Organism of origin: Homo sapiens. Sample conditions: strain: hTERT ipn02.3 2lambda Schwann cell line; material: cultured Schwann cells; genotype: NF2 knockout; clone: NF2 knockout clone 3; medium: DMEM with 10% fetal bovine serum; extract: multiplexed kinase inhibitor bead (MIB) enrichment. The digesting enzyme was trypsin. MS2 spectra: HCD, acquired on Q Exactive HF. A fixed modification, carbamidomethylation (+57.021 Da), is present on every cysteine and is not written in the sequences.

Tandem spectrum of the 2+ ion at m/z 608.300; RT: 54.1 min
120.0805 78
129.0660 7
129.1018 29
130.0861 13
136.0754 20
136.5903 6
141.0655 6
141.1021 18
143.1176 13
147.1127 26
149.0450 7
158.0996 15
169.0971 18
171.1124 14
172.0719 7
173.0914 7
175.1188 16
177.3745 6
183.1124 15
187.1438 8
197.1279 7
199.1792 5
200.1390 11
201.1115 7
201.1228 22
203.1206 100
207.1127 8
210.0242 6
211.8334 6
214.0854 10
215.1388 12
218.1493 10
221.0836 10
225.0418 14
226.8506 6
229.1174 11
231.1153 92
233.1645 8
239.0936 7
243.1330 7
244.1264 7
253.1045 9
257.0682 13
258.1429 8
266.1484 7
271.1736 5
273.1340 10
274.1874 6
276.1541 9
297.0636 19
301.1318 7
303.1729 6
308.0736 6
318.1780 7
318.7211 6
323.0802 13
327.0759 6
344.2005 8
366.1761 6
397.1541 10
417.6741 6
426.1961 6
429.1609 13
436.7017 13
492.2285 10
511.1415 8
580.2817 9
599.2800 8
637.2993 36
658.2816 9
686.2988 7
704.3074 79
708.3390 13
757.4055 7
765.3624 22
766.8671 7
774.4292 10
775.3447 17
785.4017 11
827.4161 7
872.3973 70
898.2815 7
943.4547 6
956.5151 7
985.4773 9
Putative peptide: MVLPAPDTDEK
Probability: 0.99
Alternative assignments: none
PTMs: none
Share of listed intensity explained: 41%
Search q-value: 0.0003
Measured neutral mass: 1214.585 Da
Identified fragments: 203.1206 a_2; 231.1153 b_2; 704.3074 y_6; 872.3973 y_8; 129.1018 y_1-H2O; 147.1127 y_1; 775.3447 y_7; 436.7017 y_8++; 130.0861 y_1-NH3; 429.1609 internal PDTD; 492.2285 y_4; 276.1541 y_2; 985.4773 y_9; 344.2005 b_3; 258.1429 y_2-H2O; 686.2988 y_6-H2O; 266.1484 internal PAP